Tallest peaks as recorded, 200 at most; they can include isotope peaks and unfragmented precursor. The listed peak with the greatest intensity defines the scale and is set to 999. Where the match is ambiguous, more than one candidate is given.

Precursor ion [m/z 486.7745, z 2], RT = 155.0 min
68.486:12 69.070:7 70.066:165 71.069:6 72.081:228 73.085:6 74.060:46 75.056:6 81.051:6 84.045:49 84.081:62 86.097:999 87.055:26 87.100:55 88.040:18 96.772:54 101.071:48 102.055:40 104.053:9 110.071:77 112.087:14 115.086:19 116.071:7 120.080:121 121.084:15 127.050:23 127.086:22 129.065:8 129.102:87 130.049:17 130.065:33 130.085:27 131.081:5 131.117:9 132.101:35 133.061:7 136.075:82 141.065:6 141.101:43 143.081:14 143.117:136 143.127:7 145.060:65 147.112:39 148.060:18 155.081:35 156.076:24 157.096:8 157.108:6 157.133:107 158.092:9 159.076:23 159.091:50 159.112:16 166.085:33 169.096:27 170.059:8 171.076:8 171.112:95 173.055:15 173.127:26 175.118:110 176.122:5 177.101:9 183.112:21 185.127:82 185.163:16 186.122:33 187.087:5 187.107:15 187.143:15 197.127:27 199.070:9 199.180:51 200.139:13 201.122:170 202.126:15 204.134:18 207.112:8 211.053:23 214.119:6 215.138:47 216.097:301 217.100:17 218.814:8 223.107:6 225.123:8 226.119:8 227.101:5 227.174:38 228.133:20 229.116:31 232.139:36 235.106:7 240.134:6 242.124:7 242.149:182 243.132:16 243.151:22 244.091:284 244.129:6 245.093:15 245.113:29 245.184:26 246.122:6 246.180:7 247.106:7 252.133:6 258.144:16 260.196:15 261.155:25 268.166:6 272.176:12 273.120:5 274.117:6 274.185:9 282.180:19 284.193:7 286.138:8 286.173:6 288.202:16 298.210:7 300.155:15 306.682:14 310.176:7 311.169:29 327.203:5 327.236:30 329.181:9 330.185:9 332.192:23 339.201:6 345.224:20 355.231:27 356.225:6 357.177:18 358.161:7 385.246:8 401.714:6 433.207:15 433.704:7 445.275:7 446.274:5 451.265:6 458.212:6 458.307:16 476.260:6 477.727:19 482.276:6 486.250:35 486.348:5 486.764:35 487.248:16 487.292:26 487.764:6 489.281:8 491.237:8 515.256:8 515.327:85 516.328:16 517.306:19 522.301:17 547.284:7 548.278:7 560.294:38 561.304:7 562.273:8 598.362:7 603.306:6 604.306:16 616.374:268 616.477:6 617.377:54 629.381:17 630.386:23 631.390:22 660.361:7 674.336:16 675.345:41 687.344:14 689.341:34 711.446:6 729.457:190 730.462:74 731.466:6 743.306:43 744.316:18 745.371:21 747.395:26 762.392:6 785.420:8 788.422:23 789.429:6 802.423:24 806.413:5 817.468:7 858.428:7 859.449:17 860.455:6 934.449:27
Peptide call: [Carbamidomethyl]-DAITGLIGR [80%]; else D[Carbamidomethyl]AITGLIGR [5%]
Neutral mass: 971.534 Da
Matched peaks (best match):
m/z 74.060: imm. T
m/z 86.097: imm. L/I
m/z 87.100: imm. L/I 13C
m/z 88.040: imm. D
m/z 112.087: imm. R-NH3
m/z 131.081: int TG-CO
m/z 141.065: int TG-H2O
m/z 143.117: int GL-CO
m/z 145.060: a1
m/z 157.108: y1-H2O
m/z 157.133: int AI-CO
m/z 158.092: y1-NH3
m/z 159.076: int TG
m/z 171.112: int GL
m/z 173.055: b1
m/z 175.118: y1
m/z 176.122: y1 13C
m/z 185.127: int AI
m/z 187.143: int IT-CO
m/z 197.127: int IT-H2O
m/z 199.180: int LI-CO
m/z 215.138: int IT
m/z 216.097: a2
m/z 217.100: a2 13C
m/z 227.174: int LI
m/z 232.139: y2
m/z 244.091: b2
m/z 245.093: b2 13C
m/z 268.166: int AIT-H2O
m/z 284.193: int GLI
m/z 286.173: int AIT
m/z 329.181: a3
m/z 345.224: y3
m/z 356.225: y7-H2O^2
m/z 357.177: b3
m/z 458.307: y4
m/z 515.327: y5
m/z 516.328: y5 13C
m/z 598.362: y6-H2O
m/z 616.374: y6
m/z 617.377: y6 13C
m/z 711.446: y7-H2O
m/z 729.457: y7
m/z 730.462: y7 13C
m/z 731.466: y7 13C2

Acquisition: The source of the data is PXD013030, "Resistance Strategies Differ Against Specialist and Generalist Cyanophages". Conditions of this sample: organism: Synechococcus; treatment: cyanophage infection. Digest: trypsin. Fragmentation by HCD; spectra measured on Q Exactive.